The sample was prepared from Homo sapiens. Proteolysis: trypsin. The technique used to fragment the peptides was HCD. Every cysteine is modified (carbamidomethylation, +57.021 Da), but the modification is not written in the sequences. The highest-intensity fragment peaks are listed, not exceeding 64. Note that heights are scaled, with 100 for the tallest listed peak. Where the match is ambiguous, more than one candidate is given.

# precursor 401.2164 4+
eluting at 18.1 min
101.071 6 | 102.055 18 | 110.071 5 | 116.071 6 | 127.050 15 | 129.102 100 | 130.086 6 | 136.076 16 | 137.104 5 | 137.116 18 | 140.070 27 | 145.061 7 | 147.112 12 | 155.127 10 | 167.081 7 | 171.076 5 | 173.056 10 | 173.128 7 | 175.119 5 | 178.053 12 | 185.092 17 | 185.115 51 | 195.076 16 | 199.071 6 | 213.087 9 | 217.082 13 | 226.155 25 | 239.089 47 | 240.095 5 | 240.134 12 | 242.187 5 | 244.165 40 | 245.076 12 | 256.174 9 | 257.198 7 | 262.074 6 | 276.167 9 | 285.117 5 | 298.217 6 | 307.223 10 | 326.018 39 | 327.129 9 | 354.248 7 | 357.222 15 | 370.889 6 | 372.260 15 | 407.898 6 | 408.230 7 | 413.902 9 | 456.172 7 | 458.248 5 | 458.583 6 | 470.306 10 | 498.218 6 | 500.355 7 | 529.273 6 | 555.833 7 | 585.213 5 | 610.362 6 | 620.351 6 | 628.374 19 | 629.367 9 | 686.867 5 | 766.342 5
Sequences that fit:
- QTDEEKEELKKPK [0.99]
Error: +3.5 ppm | Share of listed intensity explained: 37% | Source protein: Adipocyte enhancer-binding protein 1 (AEBP1, Q8IUX7) | Observed mass: 1600.836 Da | Residues whose order the peaks leave open: Q1-T2, D3-E8
Fragment ions: a1+ (101.07), immonium E (102.06), y1-H2O+ (129.10), y1-NH3+ (130.09), y1+ (147.11), b2-NH3+ (213.09), y2-H2O+ (226.16), y2+ (244.17), y5++ (307.22), b3-H2O+ (327.13), y3-H2O+ (354.25), y3+ (372.26), b4-H2O+ (456.17), y11+++ (458.25), y11+++ isotope (458.58), y4+ (500.36), y9-H2O++ (555.83), b5-H2O+ (585.21), y10-H2O++ (620.35), y11++ (686.87)